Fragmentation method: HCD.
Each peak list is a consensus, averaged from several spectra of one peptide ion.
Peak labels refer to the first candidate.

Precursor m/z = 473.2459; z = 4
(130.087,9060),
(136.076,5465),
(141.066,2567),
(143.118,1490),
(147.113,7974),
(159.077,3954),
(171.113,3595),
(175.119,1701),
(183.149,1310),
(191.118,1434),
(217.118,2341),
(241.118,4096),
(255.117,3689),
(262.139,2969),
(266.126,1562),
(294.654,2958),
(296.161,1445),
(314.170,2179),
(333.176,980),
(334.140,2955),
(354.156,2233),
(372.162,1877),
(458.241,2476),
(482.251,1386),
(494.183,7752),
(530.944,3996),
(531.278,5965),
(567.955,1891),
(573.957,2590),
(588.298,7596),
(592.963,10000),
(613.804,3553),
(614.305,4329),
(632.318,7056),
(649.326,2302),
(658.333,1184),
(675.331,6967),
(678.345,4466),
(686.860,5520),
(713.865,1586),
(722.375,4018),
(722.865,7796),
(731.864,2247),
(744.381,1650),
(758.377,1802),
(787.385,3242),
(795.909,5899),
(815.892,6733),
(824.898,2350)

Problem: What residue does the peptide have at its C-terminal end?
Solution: K = lysine.

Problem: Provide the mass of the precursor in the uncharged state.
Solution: From (m/z − 1.00728) × 4 we get 1888.954 Da.

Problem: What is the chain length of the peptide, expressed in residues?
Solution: Peptide length = 17 residues.

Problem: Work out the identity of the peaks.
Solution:
| m/z | ion |
|---|---|
| 130.087 | y1-NH3 |
| 136.076 | immonium Y |
| 143.118 | a2 |
| 147.113 | y1 |
| 171.113 | b2 |
| 262.139 | y2 |
| 266.126 | internal GHA |
| 333.176 | y3 |
| 334.140 | internal GEF |
| 458.241 | y12 3+ |
| 530.944 | y14 3+ |
| 531.278 | y14 3+ isotope |
| 573.957 | y15 3+ |
| 592.963 | y16 3+ |
| 678.345 | y12-NH3 2+ |
| 686.860 | y12 2+ |
| 713.865 | y13-NH3 2+ |
| 722.375 | y13 2+ |
| 795.909 | y14 2+ |

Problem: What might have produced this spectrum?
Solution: LGEFAPTRTYRGHAADK
Assignment confidence: very high, 99%

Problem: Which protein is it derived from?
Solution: Small ribosomal subunit protein uS19 (rpsS, P0A7U3), residues 71 to 87.

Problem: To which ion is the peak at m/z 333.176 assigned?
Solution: That peak, m/z 333.176, is y3: the last 3 residues (ADK), charge 1+.

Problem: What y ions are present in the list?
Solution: y1, y2, y3, y12, y13, y14, y15 and y16.

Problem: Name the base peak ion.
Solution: m/z 592.963 corresponds to y16 3+, i.e. the last 16 residues (GEFAPTRTYRGHAADK), charge 3+.